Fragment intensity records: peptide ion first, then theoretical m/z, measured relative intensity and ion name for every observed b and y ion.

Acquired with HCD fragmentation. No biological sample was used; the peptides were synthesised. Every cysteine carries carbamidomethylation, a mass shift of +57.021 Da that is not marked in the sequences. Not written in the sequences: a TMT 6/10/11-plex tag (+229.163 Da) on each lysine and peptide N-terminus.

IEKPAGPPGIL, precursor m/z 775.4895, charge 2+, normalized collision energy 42
245.186 30 y2
343.254 190 b1
399.260 130 y4
472.297 280 b2
496.313 350 y5
499.326 350 b5++
527.837 999 b6++
553.334 30 y6
576.363 210 b7++
624.889 20 b8++
653.400 340 b9++
709.942 20 b10++
721.424 50 y8
829.555 140 b3
926.608 30 b4
997.645 60 b5
1054.666 80 b6

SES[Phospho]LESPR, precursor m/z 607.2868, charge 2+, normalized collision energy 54
175.119 999 y1
272.172 480 y2
317.202 460 b1
359.204 360 y3
446.245 430 b2
488.246 60 y4

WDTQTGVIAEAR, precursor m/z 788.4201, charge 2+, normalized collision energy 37
175.119 959 y1
246.156 999 y2
375.199 40 y3
416.250 230 b1
446.236 80 y4
531.276 819 b2
559.320 130 y5
632.324 170 b3
715.410 230 y7
760.383 250 b4
816.457 170 y8
861.430 120 b5
918.452 619 b6
944.516 150 y9
1017.520 579 b7
1045.564 839 y10
1130.604 190 b8
1160.591 390 y11
1201.641 120 b9
1330.684 100 b10
1401.721 150 b11

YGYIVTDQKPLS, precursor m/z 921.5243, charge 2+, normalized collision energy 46
219.134 20 y2
316.187 40 y3
393.234 370 b1
450.255 689 b2
613.318 999 b3
673.445 70 y4
725.411 60 y11++
726.402 509 b4
801.503 50 y5
825.471 180 b5
926.518 40 b6
1017.578 20 y7
1041.545 210 b7
1169.604 30 b8

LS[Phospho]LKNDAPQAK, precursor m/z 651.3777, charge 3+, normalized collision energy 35
288.189 10 y3++
336.716 250 y4++
343.254 350 b1
372.234 20 y5++
376.276 410 y1
447.313 420 y2
490.801 110 b4++
510.253 60 b2
575.371 190 y3
605.336 819 b6++
640.854 210 b7++
665.398 190 y8++
672.424 919 y4
721.940 270 y9++
743.461 999 y5
805.439 20 y10++
972.531 80 y7

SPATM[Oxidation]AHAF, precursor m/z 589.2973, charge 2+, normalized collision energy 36
166.086 58 y1
237.123 43 y2
317.202 203 b1
374.182 232 y3
445.219 43 y4
471.239 434 b7++
485.292 159 b3
506.758 130 b8++
586.340 376 b4
733.375 622 b5
804.412 999 b6
861.392 58 y8

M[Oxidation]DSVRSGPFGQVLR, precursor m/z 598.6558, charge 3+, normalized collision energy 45
175.119 999 y1
288.203 110 y2
377.206 20 b1
387.271 80 y3
408.740 50 y7++
489.747 60 b7++
492.233 30 b2
538.274 30 b8++
558.817 40 y10++
572.352 360 y5
579.265 80 b3
651.867 250 y12++
709.381 130 y13++
719.420 280 y6
816.473 280 y7
873.494 330 y8
960.526 480 y9